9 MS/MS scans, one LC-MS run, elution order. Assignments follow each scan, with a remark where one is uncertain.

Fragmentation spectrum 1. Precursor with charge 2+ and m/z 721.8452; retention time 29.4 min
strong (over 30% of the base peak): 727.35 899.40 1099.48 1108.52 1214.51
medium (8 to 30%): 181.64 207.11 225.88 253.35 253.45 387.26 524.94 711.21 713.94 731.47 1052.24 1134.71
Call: no reliable match

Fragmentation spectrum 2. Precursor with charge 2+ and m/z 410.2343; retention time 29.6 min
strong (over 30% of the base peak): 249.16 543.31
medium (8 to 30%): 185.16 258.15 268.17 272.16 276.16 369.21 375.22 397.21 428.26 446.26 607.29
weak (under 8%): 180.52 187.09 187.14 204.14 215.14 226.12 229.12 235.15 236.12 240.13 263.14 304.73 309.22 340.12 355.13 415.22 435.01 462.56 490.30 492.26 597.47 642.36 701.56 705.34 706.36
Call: YIPAVEK
Match confidence: fair
Explained peaks:
y2: 276.16
y3: 375.22
y4: 446.26
y5: 543.31
y5 2+: 272.16
y2-H2O: 258.15
a2: 249.16
int. VE: 229.12
int. PAV: 268.17
int. PAVE: 397.21

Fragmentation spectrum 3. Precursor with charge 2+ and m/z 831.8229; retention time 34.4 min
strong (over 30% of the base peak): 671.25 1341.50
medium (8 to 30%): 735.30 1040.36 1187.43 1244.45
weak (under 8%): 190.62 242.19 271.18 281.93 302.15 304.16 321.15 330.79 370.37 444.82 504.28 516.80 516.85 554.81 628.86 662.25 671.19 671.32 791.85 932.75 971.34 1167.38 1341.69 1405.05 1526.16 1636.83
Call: none found

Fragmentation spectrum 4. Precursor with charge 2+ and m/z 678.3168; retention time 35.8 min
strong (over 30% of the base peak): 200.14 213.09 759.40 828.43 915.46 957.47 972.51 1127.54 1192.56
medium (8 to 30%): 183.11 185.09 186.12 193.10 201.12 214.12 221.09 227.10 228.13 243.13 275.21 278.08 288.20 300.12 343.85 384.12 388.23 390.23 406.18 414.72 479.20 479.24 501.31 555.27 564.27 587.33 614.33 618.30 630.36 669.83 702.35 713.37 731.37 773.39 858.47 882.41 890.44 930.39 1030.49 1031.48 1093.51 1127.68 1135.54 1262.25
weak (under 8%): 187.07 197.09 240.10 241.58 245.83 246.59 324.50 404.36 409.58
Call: no peptide assigned

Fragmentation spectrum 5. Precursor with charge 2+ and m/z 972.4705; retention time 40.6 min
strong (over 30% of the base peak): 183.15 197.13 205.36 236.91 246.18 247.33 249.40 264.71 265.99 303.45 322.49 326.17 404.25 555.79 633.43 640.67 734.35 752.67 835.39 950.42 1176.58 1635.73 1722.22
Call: unidentified

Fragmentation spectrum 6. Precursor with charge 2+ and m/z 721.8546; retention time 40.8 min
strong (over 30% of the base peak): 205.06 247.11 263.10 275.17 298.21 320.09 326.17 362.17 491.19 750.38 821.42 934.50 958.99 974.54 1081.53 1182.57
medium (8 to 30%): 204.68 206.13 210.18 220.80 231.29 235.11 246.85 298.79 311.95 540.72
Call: no confident match

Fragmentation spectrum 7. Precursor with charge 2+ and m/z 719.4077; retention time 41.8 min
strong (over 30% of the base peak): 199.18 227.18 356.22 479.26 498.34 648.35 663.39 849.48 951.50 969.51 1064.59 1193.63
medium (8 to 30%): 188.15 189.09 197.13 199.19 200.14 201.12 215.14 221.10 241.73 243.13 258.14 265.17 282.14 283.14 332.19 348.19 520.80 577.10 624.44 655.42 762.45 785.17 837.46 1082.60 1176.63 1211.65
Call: no reliable match

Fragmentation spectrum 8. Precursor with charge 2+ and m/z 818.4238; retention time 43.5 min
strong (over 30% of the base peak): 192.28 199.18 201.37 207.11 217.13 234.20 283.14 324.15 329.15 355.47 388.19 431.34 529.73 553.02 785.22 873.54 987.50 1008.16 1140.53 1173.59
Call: no reliable match

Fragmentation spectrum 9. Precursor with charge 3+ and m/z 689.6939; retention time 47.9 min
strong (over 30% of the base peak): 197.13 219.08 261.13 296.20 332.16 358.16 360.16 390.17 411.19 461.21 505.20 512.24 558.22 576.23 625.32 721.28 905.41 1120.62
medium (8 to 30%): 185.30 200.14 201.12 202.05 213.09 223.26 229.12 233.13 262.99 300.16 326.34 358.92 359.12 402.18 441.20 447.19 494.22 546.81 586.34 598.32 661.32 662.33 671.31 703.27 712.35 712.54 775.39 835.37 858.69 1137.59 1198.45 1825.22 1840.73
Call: TQSEAGM[Oxidation]IIPVVITVYSDK
Match confidence: tentative
Explained peaks:
y4: 512.24
y6: 712.35
y10: 1120.62
b7: 721.28
y4-H2O: 494.22
b2-NH3: 213.09
b7-H2O: 703.27

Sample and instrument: The origin of the sample is Chlorobaculum tepidum TLS. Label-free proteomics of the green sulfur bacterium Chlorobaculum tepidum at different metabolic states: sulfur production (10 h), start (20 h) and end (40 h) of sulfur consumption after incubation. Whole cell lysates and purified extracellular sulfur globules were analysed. Conditions of this sample: material: extracellular sulfur globules; time: 20 hours post incubation. enzyme=trypsin. For these spectra the fragmentation method was HCD.